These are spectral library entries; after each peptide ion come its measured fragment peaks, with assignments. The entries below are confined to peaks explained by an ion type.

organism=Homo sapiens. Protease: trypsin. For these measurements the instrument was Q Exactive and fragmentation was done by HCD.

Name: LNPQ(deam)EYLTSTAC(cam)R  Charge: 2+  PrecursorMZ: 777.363
136.075	42	Imm-Y
158.092	9	y(1)-NH3+
175.118	33	y(1)+
199.107	27	int(PQ(deam)-CO)
211.106	11	b(2)-NH3+
227.101	33	int(PQ(deam))
228.133	23	b(2)+
318.121	13	y(2)-NH3+
356.142	27	int(PQ(deam)E)
406.185	10	y(3)+
507.232	17	y(4)+
594.264	25	y(5)+
663.803	100	y(11)++
695.310	52	y(6)+
808.395	36	y(7)+
971.458	38	y(8)+
1100.498	34	y(9)+
1229.543	11	y(10)+
1326.595	30	y(11)+
Probability: 0.99